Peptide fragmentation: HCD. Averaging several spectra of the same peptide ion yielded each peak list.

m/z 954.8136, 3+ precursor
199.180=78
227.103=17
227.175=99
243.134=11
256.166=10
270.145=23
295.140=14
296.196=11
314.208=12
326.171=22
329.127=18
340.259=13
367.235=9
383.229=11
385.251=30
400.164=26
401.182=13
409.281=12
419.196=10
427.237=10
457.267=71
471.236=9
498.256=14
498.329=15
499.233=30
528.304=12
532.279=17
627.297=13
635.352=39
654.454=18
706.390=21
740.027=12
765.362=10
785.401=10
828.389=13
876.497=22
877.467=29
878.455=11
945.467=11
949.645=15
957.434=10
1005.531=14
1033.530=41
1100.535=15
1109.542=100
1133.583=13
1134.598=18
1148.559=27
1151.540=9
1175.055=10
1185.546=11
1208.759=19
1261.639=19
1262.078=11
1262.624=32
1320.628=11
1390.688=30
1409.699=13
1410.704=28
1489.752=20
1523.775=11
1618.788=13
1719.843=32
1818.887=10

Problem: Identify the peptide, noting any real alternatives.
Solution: ILLSSMPGC[Propionamide]AVTEVEIDGVLHEYSTK - very high, 99%

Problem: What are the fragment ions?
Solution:
m/z 498.256: y4
m/z 627.297: y5 +E
m/z 1033.530: y9
m/z 1148.559: y10 +D
m/z 1261.639: y11 +I
m/z 1390.688: y12 +E
m/z 1489.752: y13 +V
m/z 1618.788: y14 +E
m/z 1719.843: y15 +T
m/z 945.467: y17^2 +AV
m/z 1109.542: y20^2 +PGC[Propionamide]
m/z 1175.055: y21^2 +M
m/z 1262.078: y23^2 +SS
m/z 227.175: b2 +IL
m/z 340.259: b3 +L
m/z 1100.535: y20-H2O^2
m/z 409.281: b4-H2O
m/z 199.180: a2
m/z 243.134: int. EI
m/z 296.196: int. LLS-H2O
m/z 314.208: int. LLS
m/z 329.127: int. PGC[Propionamide]
m/z 400.164: int. PGC[Propionamide]A
m/z 419.196: int. LSSM
m/z 499.233: int. PGC[Propionamide]AV

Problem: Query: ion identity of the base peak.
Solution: The peak at m/z 1109.542 is assigned to y20^2, which represents the last 20 residues (PGCAVTEVEIDGVLHEYSTK), charge 2+.

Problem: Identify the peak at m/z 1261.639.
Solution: The signal at m/z 1261.639 is annotated y11: the last 11 residues (IDGVLHEYSTK), charge 1+.